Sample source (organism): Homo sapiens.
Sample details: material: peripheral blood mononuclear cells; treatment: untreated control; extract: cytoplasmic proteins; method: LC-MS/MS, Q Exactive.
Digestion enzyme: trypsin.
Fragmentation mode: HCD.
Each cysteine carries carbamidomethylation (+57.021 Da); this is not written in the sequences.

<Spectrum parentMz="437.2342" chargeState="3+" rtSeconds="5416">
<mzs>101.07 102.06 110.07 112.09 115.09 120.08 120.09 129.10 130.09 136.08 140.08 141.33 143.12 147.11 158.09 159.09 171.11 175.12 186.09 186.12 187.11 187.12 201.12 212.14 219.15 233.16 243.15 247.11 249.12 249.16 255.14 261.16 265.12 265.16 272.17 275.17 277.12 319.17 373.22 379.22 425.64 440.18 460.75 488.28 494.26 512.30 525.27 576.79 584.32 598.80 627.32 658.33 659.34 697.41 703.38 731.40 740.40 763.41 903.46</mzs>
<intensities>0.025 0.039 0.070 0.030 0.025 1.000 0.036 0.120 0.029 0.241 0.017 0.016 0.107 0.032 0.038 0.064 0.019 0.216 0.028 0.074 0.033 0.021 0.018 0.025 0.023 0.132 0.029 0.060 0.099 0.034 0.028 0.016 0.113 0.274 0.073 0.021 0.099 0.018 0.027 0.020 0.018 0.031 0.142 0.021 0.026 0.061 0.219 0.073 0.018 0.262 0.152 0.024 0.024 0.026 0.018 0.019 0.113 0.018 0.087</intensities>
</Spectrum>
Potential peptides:
1. IFEYLDRTPR 99%
Mods: none; Molecular formula: C60H92N16O17; Precursor error: -1.4 ppm; Explained intensity: 72%; Cleavages seen: 8 of 9; Species: Homo sapiens
Peak labels: 102.06 [imm E], 112.09 [imm R-NH3], 120.08 [imm F], 136.08 [imm Y], 158.09 [y1-NH3], 175.12 [y1], 233.16 [a2], 243.15 [b2-H2O], 249.12 [internal FE-CO], 255.14 [y2-NH3], 261.16 [b2], 265.16 [y4 2+], 272.17 [y2], 277.12 [internal FE], 373.22 [y3], 379.22 [y6 2+], 440.18 [internal FEY], 460.75 [y7 2+], 512.30 [y4-NH3], 525.27 [y8 2+], 598.80 [y9 2+], 627.32 [y5-NH3], 740.40 [y6-NH3], 903.46 [y7-NH3]